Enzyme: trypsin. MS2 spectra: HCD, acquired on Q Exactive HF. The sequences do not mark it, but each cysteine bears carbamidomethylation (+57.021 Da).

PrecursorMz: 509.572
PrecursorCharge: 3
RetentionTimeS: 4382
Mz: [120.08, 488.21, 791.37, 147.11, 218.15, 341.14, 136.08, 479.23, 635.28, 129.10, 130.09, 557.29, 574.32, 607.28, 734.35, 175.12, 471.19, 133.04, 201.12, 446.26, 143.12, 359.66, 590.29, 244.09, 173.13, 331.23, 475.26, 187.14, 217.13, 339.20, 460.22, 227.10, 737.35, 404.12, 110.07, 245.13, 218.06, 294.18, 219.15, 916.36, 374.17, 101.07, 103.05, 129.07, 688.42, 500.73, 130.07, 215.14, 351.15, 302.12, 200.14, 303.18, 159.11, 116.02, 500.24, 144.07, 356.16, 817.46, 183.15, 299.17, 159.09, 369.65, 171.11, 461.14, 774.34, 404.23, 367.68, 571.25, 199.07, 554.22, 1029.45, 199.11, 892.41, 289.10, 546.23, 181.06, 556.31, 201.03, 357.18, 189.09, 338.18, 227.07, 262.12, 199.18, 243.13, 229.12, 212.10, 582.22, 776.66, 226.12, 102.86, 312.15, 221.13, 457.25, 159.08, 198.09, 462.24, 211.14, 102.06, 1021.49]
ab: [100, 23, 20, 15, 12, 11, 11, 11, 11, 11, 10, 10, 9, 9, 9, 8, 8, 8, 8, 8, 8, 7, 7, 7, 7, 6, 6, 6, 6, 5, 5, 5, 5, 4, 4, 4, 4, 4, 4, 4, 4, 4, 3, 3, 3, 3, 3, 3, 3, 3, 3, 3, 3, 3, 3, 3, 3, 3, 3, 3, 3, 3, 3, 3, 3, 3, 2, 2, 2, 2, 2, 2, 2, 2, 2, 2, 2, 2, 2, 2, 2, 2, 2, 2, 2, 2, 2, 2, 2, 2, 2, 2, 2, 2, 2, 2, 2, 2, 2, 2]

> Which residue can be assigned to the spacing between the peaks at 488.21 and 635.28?
Here the gap is 147.07, a match for phenylalanine (F) with its residue mass of 147.07.

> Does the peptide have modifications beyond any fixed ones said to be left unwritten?
No, none to report.

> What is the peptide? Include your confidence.
1. FPENFTGCQDLAK (0.90)

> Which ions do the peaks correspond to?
[(101.07, "imm(Q)"), (102.06, "imm(E)"), (120.08, "imm(F)"), (129.10, "y1-H2O+"), (130.09, "y1-NH3+"), (133.04, "imm(C(cam))"), (147.11, "y1+"), (159.08, "internal TG"), (199.11, "internal PE-CO"), (200.14, "y2-H2O+"), (201.12, "y2-NH3+"), (217.13, "a2+"), (218.06, "internal GC"), (218.15, "y2+"), (227.10, "internal PE"), (229.12, "internal DL"), (244.09, "internal EN"), (245.13, "b2+"), (262.12, "internal NF"), (289.10, "internal CQ"), (331.23, "y3+"), (341.14, "internal PEN"), (356.16, "b3-H2O+"), (357.18, "internal QDL"), (367.68, "y6++"), (374.17, "b3+"), (404.12, "internal CQD"), (446.26, "y4+"), (460.22, "a4+"), (461.14, "internal GCQD"), (471.19, "b4-NH3+"), (488.21, "b4+"), (556.31, "y5-H2O+"), (557.29, "y5-NH3+"), (574.32, "y5+"), (607.28, "a5+"), (635.28, "b5+"), (734.35, "y6+"), (774.34, "y7-NH3+"), (791.37, "y7+"), (892.41, "y8+")]

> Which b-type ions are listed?
b2, b3, b4 and b5.